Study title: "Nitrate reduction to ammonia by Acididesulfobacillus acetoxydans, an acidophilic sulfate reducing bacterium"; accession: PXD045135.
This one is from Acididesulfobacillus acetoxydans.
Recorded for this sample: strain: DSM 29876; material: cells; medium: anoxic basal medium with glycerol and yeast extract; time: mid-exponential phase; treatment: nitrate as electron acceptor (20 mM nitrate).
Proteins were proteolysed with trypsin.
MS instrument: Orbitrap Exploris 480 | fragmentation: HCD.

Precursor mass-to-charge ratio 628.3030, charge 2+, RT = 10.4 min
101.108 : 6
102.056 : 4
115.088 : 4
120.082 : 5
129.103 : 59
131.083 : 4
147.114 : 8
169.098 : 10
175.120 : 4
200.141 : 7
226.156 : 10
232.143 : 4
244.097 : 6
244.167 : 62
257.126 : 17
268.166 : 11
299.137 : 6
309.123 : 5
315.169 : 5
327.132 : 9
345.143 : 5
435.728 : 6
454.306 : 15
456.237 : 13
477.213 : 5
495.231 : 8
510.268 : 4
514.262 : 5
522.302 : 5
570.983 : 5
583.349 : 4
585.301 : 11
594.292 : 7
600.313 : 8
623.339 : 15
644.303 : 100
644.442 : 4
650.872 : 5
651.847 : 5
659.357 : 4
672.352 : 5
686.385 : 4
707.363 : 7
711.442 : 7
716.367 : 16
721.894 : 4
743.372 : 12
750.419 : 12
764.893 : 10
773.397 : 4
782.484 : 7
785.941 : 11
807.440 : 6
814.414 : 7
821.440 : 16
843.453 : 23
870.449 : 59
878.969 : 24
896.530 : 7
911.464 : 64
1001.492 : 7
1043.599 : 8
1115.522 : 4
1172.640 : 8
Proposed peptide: EGGTPAVPGEEGR (prob. 99%)
Modifications: none; Elemental formula: C51H82N16O21; Explained intensity: 30%; Bond coverage: 7 of 12; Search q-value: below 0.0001; Protein: Myo-inositol 2-dehydrogenase (DEACI_0262, A0A8S0XAA5); Protein positions: 313-325; Species: Acididesulfobacillus acetoxydans; Observed mass: 1254.591 Da
Marked peaks:
102.06: a1
175.12: y1
232.14: y2
244.10: b3
268.17: int(PAV)
327.13: b4-H2O
345.14: b4
456.24: y9 2+
594.29: b7-H2O
644.30: y6
743.37: y7
814.41: y8
911.46: y9
Probable second peptide in the scan: KADAGAAKEFNAKEPLPK (3+, m/z 629.01): y1 147.11, b2 200.14, y2 244.17, b3 315.17, y4 454.31, b6 514.26, y5 583.35, b7 585.30, y6 711.44, y7 782.48, y8 896.53, y9 1043.60, y10 1172.64